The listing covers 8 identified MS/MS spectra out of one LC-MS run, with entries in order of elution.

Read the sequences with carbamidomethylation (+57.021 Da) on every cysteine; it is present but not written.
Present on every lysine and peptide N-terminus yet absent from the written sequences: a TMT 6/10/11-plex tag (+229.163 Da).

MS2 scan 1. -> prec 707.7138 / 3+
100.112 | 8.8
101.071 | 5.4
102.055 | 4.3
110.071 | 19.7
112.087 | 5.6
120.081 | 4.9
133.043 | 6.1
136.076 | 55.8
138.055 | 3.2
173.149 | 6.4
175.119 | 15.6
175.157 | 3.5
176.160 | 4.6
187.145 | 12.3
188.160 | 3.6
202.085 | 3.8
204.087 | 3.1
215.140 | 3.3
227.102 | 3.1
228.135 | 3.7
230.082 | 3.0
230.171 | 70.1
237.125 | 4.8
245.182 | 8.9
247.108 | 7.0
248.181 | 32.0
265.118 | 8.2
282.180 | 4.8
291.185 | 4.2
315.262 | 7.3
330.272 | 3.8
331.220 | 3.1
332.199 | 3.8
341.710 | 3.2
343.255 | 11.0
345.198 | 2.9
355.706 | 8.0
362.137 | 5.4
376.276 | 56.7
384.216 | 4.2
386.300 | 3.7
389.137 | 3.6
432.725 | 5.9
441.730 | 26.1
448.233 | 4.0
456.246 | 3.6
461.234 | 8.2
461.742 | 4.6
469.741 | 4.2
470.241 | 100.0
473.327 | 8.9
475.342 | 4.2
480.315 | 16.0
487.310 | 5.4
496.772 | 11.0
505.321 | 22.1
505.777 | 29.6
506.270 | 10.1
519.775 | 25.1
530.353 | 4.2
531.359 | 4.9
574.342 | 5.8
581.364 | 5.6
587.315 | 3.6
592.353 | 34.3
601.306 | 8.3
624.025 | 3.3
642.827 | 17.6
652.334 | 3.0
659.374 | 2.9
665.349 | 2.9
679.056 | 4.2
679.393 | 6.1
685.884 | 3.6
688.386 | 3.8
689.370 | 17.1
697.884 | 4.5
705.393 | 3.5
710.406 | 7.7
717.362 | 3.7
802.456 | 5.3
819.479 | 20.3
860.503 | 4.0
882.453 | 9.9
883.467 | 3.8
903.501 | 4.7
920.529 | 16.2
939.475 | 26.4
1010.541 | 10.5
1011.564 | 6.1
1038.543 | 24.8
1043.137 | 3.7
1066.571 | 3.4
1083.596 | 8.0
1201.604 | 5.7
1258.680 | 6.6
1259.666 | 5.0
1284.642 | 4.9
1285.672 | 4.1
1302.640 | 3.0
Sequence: LHTEGDGVYTLNSEK
Match confidence: 0.99
Chemical formula: C87[13C]8H151N21[15N]2O31
Matched intensity: 69%
Bond coverage: 13 of 14
Fragment annotation: y1 +K = 376.276 | y2 +E = 505.321 | y3 +S = 592.353 | y5 +LN = 819.479 | y6 +T = 920.529 | y7 +Y = 1083.596 | b1 +L = 343.255 | b2 +H = 480.315 | b3 +T = 581.364 | b3++ = 291.185 | b4 +E = 710.406 | b4++ = 355.706 | b5++ +G = 384.216 | b6 +D = 882.453 | b6++ = 441.730 | b7 +G = 939.475 | b7++ = 470.241 | b8 +V = 1038.543 | b8++ = 519.775 | b9 +Y = 1201.604 | b9++ = 601.306 | y2-H2O = 487.310 | y3-H2O = 574.342 | y4-H2O = 688.386 | y4-NH3 = 689.370 | y5-NH3 = 802.456 | y6-NH3 = 903.501 | y7-NH3 = 1066.571 | b3-H2O++ = 282.180 | b6-H2O++ = 432.725 | b7-H2O++ = 461.234 | b10-H2O = 1284.642 | b10-H2O++ = 642.827 | a1 = 315.262 | int(TL-CO) = 187.145 | int(NS) = 202.085 | int(TL) = 215.140 | int(LN) = 228.135 | int(YT-CO) = 237.125 | int(YT-H2O) = 247.108 | int(YT) = 265.118 | Imm-E = 102.055 | Imm-H = 110.071 | Imm-Y = 136.076 | cleaved tag = 230.171

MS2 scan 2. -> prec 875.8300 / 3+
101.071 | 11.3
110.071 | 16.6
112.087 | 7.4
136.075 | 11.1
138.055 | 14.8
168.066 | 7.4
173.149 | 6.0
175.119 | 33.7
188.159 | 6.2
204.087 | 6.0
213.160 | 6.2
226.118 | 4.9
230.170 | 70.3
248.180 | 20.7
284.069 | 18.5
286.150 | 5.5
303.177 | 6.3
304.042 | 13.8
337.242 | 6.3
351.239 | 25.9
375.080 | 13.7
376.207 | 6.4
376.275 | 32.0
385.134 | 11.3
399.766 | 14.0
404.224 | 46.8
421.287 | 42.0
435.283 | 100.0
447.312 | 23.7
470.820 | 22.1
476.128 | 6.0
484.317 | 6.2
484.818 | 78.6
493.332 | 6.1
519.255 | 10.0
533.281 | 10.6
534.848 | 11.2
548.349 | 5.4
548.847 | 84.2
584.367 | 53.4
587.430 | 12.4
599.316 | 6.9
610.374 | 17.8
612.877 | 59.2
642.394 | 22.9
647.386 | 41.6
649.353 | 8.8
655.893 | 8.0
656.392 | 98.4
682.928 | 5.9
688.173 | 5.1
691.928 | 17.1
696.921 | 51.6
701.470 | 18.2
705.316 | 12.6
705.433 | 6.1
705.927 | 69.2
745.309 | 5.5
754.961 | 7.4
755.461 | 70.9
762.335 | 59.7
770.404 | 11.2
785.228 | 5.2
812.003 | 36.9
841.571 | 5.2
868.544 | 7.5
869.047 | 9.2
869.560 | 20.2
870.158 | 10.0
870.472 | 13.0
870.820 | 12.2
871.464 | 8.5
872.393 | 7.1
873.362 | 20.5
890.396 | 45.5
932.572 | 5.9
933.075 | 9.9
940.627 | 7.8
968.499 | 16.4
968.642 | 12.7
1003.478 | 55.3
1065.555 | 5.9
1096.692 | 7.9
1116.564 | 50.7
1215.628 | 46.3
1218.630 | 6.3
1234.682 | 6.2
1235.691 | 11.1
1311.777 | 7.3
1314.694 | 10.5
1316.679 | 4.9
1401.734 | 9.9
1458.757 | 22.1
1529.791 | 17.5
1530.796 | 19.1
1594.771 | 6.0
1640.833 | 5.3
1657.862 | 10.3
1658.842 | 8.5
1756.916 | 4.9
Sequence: KNPAVQAGSVVLLQGGEDTQR
Match confidence: 0.99
Chemical formula: C107[13C]8H195N31[15N]2O36
Matched intensity: 73%
Bond coverage: 19 of 20
Fragment annotation: y1 +R = 175.119 | y2 +Q = 303.177 | y3 +T = 404.224 | y4 +D = 519.255 | y6 +GE = 705.316 | y7 +G = 762.335 | y8 +Q = 890.396 | y9 +L = 1003.478 | y10 +L = 1116.564 | y11 +V = 1215.628 | y12 +V = 1314.694 | y13 +S = 1401.734 | y14 +G = 1458.757 | y15 +A = 1529.791 | y16 +Q = 1657.862 | y17 +V = 1756.916 | b1 +K = 587.430 | b2 +N = 701.470 | b2++ = 351.239 | b3++ +P = 399.766 | b4 +A = 869.560 | b4++ = 435.283 | b5++ +V = 484.818 | b6 +Q = 1096.692 | b6++ = 548.847 | b7++ +A = 584.367 | b8++ +G = 612.877 | b9 +S = 1311.777 | b9++ = 656.392 | b10++ +V = 705.927 | b11++ +V = 755.461 | b12++ +L = 812.003 | b13++ +L = 868.544 | b14++ +Q = 932.572 | y2-NH3 = 286.150 | y7-NH3 = 745.309 | y8-H2O = 872.393 | y8-NH3 = 873.362 | y11-H2O++ = 599.316 | y16-NH3 = 1640.833 | b9-H2O++ = 647.386 | b10-H2O++ = 696.921 | a4 = 841.571 | precursor-NH3+++ = 870.158 | int(VL) = 213.160 | Imm-Q = 101.071 | Imm-R-NH3 = 112.087 | cleaved tag = 230.170 | b13++ M+1 = 869.047 | b14++ M+1 = 933.075 | y15 M+1 = 1530.796

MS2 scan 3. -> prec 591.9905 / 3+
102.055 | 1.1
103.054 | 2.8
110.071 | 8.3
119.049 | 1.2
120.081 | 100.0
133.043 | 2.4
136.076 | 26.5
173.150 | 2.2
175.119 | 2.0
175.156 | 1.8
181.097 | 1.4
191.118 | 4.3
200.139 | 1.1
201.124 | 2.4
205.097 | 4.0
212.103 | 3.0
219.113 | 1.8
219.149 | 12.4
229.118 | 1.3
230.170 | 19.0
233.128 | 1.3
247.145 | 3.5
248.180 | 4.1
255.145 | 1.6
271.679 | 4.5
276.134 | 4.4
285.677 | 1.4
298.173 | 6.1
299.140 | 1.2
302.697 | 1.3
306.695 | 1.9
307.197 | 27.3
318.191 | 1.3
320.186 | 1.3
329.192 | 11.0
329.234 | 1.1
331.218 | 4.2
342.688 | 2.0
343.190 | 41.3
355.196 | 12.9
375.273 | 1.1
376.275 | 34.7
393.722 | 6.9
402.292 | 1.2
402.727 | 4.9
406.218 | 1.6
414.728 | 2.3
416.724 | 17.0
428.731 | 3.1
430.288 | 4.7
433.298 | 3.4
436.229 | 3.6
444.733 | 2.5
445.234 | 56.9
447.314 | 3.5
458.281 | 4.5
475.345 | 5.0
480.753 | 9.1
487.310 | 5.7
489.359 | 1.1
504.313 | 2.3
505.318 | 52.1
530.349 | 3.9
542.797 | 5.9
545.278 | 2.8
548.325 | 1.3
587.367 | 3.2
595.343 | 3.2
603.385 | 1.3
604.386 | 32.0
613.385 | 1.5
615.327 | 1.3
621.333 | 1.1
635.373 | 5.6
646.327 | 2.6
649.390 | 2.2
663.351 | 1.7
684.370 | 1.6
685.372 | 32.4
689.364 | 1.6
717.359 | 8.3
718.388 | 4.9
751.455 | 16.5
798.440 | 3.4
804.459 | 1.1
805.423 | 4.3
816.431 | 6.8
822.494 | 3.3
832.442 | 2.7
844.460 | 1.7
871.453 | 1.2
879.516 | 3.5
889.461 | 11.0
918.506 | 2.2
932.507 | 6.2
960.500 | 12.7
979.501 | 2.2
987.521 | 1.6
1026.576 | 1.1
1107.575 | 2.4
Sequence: VEHNFLSPYVSPR
Match confidence: 0.98
Chemical formula: C79[13C]4H125N20[15N]O22
Matched intensity: 27%
Bond coverage: 9 of 12
Fragment annotation: y1 +R = 175.119 | y5 = 621.333 | y6 +P = 718.388 | y7 +S = 805.423 | y8 +L = 918.506 | b1 +V = 329.234 | b2 +E = 458.281 | b3 +H = 595.343 | b3++ = 298.173 | b4++ +N = 355.196 | b5++ +F = 428.731 | y2-NH3 = 255.145 | a2 = 430.288 | Imm-E = 102.055 | Imm-H = 110.071 | Imm-F = 120.081 | Imm-Y = 136.076 | cleaved tag = 230.170

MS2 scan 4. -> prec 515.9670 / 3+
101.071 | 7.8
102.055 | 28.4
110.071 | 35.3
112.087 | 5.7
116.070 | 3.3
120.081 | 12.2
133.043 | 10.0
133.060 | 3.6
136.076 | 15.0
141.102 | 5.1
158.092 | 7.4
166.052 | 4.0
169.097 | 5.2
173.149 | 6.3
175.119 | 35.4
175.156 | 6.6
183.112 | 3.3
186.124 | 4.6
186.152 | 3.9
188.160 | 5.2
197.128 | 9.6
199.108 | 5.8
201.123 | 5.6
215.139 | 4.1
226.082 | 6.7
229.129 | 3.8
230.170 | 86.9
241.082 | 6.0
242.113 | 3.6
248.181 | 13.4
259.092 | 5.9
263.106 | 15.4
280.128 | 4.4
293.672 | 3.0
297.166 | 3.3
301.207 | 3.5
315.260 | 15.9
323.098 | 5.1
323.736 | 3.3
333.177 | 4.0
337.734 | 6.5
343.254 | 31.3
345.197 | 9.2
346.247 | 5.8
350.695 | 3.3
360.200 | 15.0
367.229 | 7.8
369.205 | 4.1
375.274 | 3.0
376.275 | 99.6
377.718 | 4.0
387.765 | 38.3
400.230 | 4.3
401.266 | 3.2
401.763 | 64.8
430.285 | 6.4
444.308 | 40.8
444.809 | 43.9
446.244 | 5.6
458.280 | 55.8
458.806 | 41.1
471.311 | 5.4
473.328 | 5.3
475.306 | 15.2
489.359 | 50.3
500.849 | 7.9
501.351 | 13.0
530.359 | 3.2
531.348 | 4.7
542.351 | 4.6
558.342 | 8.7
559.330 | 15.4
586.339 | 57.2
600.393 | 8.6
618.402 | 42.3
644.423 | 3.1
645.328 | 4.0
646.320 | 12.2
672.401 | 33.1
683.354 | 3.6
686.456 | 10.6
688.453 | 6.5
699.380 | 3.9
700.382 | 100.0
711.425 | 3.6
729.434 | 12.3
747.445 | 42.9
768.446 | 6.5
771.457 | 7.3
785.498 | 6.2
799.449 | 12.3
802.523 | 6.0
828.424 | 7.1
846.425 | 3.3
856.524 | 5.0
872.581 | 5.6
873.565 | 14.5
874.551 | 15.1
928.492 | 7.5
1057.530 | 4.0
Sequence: IDQNVEELK
Match confidence: 0.99
Chemical formula: C62[13C]8H118N14[15N]2O22
Matched intensity: 46%
Bond coverage: 8 of 8
Protein: Apolipoprotein A-IV (APOA4, E2RE76)
Residues: 184-192
Fragment annotation: y1 +K = 376.275 | y2 +L = 489.359 | y3 +E = 618.402 | y4 +E = 747.445 | b1 +I = 343.254 | b2 +D = 458.280 | b3 +Q = 586.339 | b4 +N = 700.382 | b5 +V = 799.449 | b6 +E = 928.492 | b7 +E = 1057.530 | y3-H2O = 600.393 | y4-H2O = 729.434 | b4-NH3 = 683.354 | a1 = 315.260 | a2 = 430.285 | a3 = 558.342 | a5 = 771.457 | Imm-Q = 101.071 | Imm-E = 102.055 | cleaved tag = 230.170

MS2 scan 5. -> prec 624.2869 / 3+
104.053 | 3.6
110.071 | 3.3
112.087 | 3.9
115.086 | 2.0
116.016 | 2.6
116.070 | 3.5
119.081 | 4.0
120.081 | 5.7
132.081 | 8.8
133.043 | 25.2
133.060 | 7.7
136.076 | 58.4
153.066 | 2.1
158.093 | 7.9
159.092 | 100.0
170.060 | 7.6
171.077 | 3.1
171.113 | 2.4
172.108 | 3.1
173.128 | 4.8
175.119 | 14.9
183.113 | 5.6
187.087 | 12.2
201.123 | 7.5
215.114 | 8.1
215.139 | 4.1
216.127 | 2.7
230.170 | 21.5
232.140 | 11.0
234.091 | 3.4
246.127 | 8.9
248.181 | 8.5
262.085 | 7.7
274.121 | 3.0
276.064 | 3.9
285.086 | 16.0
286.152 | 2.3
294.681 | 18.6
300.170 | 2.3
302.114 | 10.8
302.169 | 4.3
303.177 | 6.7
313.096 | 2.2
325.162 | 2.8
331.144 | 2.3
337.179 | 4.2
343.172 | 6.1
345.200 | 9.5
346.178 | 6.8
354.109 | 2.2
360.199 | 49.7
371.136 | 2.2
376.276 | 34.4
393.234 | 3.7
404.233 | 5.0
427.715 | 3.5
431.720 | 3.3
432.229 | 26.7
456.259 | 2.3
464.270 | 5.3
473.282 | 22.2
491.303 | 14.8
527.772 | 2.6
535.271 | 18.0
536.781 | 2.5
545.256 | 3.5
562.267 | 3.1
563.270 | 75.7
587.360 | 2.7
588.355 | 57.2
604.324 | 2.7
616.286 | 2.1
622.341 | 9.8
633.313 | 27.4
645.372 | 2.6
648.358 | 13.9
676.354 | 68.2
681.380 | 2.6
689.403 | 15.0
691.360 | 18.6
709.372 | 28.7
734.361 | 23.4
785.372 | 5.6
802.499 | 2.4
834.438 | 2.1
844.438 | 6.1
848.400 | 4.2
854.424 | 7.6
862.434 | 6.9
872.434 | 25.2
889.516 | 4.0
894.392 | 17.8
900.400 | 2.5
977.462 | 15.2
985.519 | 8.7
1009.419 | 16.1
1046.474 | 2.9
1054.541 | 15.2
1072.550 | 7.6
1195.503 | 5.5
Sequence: DSMIWDCTCIGAGR
Match confidence: 0.99
Chemical formula: C74[13C]4H124N21[15N]O25S3
Matched intensity: 56%
Bond coverage: 13 of 13
Fragment annotation: y1 +R = 175.119 | y2 +G = 232.140 | y3 +A = 303.177 | y4 +G = 360.199 | y5 +I = 473.282 | y6 +C = 633.313 | y7 +T = 734.361 | y8 +C = 894.392 | y9 +D = 1009.419 | y10 +W = 1195.503 | b1 +D = 345.200 | b2 +S = 432.229 | b3 +M = 563.270 | b4 +I = 676.354 | b5 +W = 862.434 | b6 +D = 977.462 | y1-NH3 = 158.093 | y2-NH3 = 215.114 | y3-NH3 = 286.152 | y4-NH3 = 343.172 | y5-NH3 = 456.259 | y6-NH3 = 616.286 | b3-H2O = 545.256 | a2 = 404.233 | a3 = 535.271 | a4 = 648.358 | a5 = 834.438 | int(IG) = 171.113 | int(CT-CO) = 234.091 | int(CI-CO) = 246.127 | int(CT) = 262.085 | int(CI) = 274.121 | int(DC) = 276.064 | int(IW) = 300.170 | int(WD) = 302.114 | int(CIG) = 331.144 | Imm-M = 104.053 | Imm-R-NH3 = 112.087 | Imm-C(cam) = 133.043 | Imm-W = 159.092 | cleaved tag = 230.170

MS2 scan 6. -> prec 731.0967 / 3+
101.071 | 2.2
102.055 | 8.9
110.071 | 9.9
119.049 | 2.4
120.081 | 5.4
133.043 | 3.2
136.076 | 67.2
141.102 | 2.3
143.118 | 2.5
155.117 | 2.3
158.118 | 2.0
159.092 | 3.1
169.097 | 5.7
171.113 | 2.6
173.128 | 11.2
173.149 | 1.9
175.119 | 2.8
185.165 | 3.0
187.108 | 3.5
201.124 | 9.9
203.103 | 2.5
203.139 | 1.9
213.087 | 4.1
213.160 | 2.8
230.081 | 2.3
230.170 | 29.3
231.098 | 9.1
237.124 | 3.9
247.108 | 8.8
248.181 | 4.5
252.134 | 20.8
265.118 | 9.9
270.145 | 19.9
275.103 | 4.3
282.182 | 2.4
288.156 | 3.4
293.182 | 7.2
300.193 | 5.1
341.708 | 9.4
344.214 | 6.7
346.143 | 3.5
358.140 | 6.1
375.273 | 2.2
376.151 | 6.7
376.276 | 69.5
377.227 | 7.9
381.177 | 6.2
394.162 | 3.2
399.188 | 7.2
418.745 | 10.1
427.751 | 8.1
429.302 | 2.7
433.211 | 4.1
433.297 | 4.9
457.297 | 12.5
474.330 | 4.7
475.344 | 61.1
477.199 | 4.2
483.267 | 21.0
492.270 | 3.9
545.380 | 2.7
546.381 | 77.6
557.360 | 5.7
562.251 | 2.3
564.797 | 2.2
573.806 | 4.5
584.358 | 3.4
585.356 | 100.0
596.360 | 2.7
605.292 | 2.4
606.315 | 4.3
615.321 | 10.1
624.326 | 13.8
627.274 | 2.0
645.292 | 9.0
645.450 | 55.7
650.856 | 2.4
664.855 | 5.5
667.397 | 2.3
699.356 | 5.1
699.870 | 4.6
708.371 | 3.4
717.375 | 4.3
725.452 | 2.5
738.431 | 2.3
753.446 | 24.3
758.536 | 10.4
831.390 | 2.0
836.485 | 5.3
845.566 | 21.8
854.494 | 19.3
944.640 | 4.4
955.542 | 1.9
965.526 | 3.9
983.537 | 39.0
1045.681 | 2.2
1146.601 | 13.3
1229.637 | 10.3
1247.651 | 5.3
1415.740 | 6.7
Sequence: NLQPATEYTVSLVAVK
Match confidence: 0.99
Chemical formula: C94[13C]8H169N21[15N]2O29
Matched intensity: 78%
Bond coverage: 14 of 15
Fragment annotation: y1 +K = 376.276 | y2 +V = 475.344 | y3 +A = 546.381 | y4 +V = 645.450 | y5 +L = 758.536 | y6 +S = 845.566 | y7 +V = 944.640 | y8 +T = 1045.681 | b1 +N = 344.214 | b2 +L = 457.297 | b3 +Q = 585.356 | b5 +PA = 753.446 | b6 +T = 854.494 | b7 +E = 983.537 | b8 +Y = 1146.601 | b9 +T = 1247.651 | y9-NH3++ = 596.360 | b6-H2O = 836.485 | b7-H2O = 965.526 | b9-H2O = 1229.637 | b11-H2O = 1415.740 | a2 = 429.302 | a3 = 557.360 | a5 = 725.452 | a7 = 955.542 | int(PA-CO) = 141.102 | int(VA-CO) = 143.118 | int(PA) = 169.097 | int(VA) = 171.113 | int(TV-CO) = 173.128 | int(LV-CO) = 185.165 | int(VS) = 187.108 | int(TV) = 201.124 | int(TE-CO) = 203.103 | int(TE-H2O) = 213.087 | int(LV) = 213.160 | int(TE) = 231.098 | int(YT-CO) = 237.124 | int(YT-H2O) = 247.108 | int(PAT-H2O) = 252.134 | int(YT) = 265.118 | int(PAT) = 270.145 | int(VSL-H2O) = 282.182 | int(TVS) = 288.156 | int(VSL) = 300.193 | int(TEY-H2O) = 376.151 | int(TEY) = 394.162 | int(PATE) = 399.188 | int(PATEY) = 562.251 | Imm-Q = 101.071 | Imm-E = 102.055 | Imm-Y = 136.076 | cleaved tag = 230.170

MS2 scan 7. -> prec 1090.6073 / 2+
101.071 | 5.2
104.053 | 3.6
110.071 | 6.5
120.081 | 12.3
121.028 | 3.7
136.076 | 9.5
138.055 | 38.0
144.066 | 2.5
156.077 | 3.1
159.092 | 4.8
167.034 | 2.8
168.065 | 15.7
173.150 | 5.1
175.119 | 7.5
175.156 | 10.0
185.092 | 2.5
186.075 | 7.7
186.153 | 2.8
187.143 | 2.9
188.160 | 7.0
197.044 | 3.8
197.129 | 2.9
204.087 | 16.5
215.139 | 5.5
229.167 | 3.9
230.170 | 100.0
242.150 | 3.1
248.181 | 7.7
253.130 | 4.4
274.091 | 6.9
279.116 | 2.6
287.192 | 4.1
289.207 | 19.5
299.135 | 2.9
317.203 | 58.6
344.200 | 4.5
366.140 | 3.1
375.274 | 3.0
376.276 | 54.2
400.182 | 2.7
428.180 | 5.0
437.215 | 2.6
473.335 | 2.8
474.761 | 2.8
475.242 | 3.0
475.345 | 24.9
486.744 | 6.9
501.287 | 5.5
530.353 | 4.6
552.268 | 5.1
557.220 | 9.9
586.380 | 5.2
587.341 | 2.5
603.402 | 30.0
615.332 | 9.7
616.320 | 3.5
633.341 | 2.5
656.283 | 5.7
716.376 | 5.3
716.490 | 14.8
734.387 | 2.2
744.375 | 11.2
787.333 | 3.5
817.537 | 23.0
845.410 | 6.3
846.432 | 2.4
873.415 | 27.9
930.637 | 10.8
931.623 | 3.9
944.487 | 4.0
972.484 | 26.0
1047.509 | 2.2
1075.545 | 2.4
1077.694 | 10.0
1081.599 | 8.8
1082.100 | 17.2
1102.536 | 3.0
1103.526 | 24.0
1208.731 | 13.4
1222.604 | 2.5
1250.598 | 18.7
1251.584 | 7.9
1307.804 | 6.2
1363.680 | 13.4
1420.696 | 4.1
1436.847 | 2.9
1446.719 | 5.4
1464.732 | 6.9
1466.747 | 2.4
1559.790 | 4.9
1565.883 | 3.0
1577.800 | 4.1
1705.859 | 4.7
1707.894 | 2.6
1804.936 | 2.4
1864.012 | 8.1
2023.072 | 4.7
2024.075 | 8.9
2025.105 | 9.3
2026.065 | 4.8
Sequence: SPSNEEVMFLTIQVK
Match confidence: 0.99
Chemical formula: C92[13C]8H164N20[15N]2O29S
Matched intensity: 67%
Bond coverage: 13 of 14
Protein: Alpha-2-macroglobulin (A2M, A0A8C0PDB0)
Residues: 94-108
Fragment annotation: y1 +K = 376.276 | y2 +V = 475.345 | y3 +Q = 603.402 | y4 +I = 716.490 | y5 +T = 817.537 | y7 +FL = 1077.694 | y8 +M = 1208.731 | y9 +V = 1307.804 | y10 +E = 1436.847 | y11 +E = 1565.883 | y14 +PSN = 1864.012 | b1 +S = 317.203 | b3 +PS = 501.287 | b4 +N = 615.332 | b5 +E = 744.375 | b6 +E = 873.415 | b7 +V = 972.484 | b8 +M = 1103.526 | b9 +F = 1250.598 | b10 +L = 1363.680 | b11 +T = 1464.732 | b12 +I = 1577.800 | b13 +Q = 1705.859 | b14 +V = 1804.936 | y3-NH3 = 586.380 | b11-H2O = 1446.719 | b12-H2O = 1559.790 | a1 = 289.207 | a5 = 716.376 | a7 = 944.487 | a9 = 1222.604 | precursor-H2O++ = 1081.599 | precursor-NH3++ = 1082.100 | int(PS) = 185.092 | int(LT-CO) = 187.143 | int(LT-H2O) = 197.129 | int(LT) = 215.139 | int(IQ) = 242.150 | int(MF) = 279.116 | int(PSN) = 299.135 | int(PSNE) = 428.180 | int(PSNEE) = 557.220 | Imm-Q = 101.071 | Imm-M = 104.053 | Imm-F = 120.081 | cleaved tag = 230.170

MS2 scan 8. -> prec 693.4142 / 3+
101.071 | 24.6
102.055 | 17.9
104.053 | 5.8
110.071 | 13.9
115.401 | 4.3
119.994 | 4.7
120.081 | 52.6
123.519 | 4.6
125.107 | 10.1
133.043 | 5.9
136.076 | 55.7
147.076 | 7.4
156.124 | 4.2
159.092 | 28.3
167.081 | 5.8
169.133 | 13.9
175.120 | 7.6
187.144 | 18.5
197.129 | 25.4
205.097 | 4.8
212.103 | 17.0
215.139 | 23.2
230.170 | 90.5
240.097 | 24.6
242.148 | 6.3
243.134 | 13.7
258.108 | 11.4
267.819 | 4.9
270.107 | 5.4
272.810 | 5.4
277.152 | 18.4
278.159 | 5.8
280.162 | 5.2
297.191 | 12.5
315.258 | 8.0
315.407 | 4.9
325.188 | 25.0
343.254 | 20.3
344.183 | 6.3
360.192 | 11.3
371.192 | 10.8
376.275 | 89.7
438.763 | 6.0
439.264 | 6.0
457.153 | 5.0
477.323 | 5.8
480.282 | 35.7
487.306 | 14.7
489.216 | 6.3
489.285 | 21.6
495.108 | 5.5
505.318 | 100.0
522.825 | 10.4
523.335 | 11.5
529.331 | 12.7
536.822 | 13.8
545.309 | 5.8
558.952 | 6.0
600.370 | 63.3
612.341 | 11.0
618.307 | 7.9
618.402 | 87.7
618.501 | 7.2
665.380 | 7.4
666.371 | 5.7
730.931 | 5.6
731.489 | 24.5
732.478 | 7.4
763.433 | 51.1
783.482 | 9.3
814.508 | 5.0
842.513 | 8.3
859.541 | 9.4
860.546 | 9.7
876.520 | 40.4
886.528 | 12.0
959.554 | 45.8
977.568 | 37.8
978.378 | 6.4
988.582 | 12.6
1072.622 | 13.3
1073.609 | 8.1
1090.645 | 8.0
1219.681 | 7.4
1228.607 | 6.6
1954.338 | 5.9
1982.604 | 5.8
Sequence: LWAYLTIEQLLEK
Match confidence: 0.99
Chemical formula: C94[13C]8H162N18[15N]2O25
Matched intensity: 68%
Bond coverage: 12 of 12
Protein: Inter-alpha-trypsin inhibitor heavy chain H3 (ITIH3, A0A8P0SJ97)
Residues: 557-569
Fragment annotation: y1 +K = 376.275 | y2 +E = 505.318 | y3 +L = 618.402 | y4 +L = 731.489 | y5 +Q = 859.541 | y6 +E = 988.582 | b1 +L = 343.254 | b2 +W = 529.331 | b3 +A = 600.370 | b4 +Y = 763.433 | b5 +L = 876.520 | b6 +T = 977.568 | b7 +I = 1090.645 | b8 +E = 1219.681 | y2-H2O = 487.306 | y5-NH3 = 842.513 | y10-H2O++ = 730.931 | b6-H2O = 959.554 | b7-H2O = 1072.622 | a1 = 315.258 | int(LT-CO) = 187.144 | int(LT-H2O) = 197.129 | int(LT) = 215.139 | int(EQ-H2O) = 240.097 | int(QL) = 242.148 | int(IE) = 243.134 | int(EQ) = 258.108 | int(YL) = 277.152 | int(TIE) = 344.183 | int(IEQ) = 371.192 | Imm-Q = 101.071 | Imm-E = 102.055 | Imm-Y = 136.076 | Imm-W = 159.092 | cleaved tag = 230.170 | y5 M+1 = 860.546

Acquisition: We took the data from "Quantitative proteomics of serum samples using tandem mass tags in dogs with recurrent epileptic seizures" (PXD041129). Sample organism: Canis lupus. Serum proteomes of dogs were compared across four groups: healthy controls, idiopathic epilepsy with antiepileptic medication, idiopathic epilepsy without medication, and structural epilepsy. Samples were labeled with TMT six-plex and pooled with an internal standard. Protease: trypsin. MS instrument: Q Exactive.